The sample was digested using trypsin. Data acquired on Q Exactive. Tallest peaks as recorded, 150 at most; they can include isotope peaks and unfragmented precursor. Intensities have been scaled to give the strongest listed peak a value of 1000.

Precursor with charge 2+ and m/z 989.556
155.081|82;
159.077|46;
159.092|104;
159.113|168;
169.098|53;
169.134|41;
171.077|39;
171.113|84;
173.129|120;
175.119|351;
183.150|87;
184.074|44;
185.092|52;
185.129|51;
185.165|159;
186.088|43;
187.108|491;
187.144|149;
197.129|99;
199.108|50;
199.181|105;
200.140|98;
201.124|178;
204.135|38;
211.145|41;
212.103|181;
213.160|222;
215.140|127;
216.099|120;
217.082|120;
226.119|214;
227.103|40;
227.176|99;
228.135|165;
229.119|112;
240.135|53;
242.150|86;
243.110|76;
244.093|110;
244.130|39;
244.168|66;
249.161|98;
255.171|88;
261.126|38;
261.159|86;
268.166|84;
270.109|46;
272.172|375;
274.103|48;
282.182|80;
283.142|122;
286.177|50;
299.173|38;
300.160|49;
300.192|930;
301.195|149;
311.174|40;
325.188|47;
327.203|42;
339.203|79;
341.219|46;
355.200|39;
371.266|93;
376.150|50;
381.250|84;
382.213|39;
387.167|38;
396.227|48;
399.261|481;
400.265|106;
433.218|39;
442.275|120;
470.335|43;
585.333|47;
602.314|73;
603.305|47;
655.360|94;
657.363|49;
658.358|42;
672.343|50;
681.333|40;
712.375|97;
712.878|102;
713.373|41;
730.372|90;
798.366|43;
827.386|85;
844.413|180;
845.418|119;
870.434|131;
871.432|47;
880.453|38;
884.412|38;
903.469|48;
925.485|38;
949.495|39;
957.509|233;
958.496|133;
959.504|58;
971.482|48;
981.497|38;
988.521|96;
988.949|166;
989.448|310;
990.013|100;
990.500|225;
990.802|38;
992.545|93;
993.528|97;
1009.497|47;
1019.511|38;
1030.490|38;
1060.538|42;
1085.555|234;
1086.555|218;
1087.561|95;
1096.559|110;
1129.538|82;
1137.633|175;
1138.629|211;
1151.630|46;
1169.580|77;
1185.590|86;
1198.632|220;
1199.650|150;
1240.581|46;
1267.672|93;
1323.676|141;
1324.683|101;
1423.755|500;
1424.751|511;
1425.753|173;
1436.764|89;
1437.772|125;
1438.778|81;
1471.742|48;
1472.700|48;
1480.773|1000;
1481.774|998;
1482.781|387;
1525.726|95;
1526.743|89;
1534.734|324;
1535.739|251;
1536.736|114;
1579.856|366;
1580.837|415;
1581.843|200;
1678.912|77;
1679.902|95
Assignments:
175.12,y1
272.17,y2
442.28,y4
602.31,y5
730.37,y6
844.41,y7
1085.56,y9
1198.63,y10
1423.76,y12
712.38,y12++
1480.77,y13
1579.86,y14
1678.91,y15
187.11,b2
300.19,b3
399.26,b4
827.39,y7-NH3
169.10,b2-H2O
282.18,b3-H2O
381.25,b4-H2O
159.11,a2
371.27,a4
155.08,internal GP
171.11,internal GL
183.15,internal LP-CO
185.17,internal VI-CO
200.14,internal LN-CO
211.15,internal LP
213.16,internal VI
226.12,internal PQ
228.14,internal LN
242.15,internal QL
243.11,internal NQ
268.17,internal GLP
283.14,internal GPQ
339.20,internal PQL
396.23,internal GPQL
301.20,b3 13C
400.27,b4 13C
712.88,y12++ 13C
713.37,y12++ 13C2
845.42,y7 13C
1086.56,y9 13C
1087.56,y9 13C2
1424.75,y12 13C
1425.75,y12 13C2
1481.77,y13 13C
1482.78,y13 13C2
1679.90,y15 13C
Rank 1: SVIVVGPQLQLNQC(cam)GLPR (99%)
Elemental formula: C86H148N26O25S; Intensity explained: 55%; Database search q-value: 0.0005; Measured neutral mass: 1977.097 Da; Order not fixed by the main ion series: S1-V2, P7-Q8, Q10-L11, G15-L16